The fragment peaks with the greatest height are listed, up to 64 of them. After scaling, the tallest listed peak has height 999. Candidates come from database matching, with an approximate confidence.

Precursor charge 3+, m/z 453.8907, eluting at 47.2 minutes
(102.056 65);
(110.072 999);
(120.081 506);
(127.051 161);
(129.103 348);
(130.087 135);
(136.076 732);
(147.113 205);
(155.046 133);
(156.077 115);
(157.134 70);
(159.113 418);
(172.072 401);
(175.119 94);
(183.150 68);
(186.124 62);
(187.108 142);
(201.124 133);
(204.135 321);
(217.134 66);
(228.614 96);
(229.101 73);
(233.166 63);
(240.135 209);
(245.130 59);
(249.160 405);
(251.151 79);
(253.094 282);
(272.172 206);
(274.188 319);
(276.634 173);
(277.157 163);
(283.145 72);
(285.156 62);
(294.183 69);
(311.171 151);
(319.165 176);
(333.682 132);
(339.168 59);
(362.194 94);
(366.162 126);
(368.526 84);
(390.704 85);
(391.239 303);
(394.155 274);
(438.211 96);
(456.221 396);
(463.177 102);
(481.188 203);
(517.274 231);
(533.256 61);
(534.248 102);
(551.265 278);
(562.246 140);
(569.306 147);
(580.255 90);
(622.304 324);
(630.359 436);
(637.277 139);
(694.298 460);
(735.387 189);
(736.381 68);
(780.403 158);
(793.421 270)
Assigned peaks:
110.072 immonium H
129.103 y1-18
130.087 y1-17
147.113 y1
186.124 y2-18
187.108 y2-17
204.135 y2
228.614 y4^2+
229.101 a2
285.156 y5^2+
311.171 internal VGGP
319.165 y3
333.682 y6^2+
362.194 y7^2+
366.162 a3
368.526 y11^3+
390.704 y8^2+
394.155 b3
438.211 y4-18
456.221 y4
463.177 b4-18
481.188 b4
562.246 b5-18
569.306 y5
580.255 b5
637.277 b6
694.298 b7
780.403 y8
Candidate: C(+39.99)LHSVGGPLHDGK (more likely than not)

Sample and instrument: The sample material stems from Nematostella vectensis. Three female polyps per tube frozen in liquid nitrogen, lysed in 8 M urea/400 mM ammonium bicarbonate, centrifuged, BCA assay; 10 µg protein analysed by LC-MS/MS on Q Exactive Plus, label-free quantification, technical triplicates. Sample details: material: whole polyps (3 females pooled); strain: North Carolina population; treatment: control (20 °C, normal conditions). Cleavage enzyme: trypsin. Method used for fragmentation: HCD.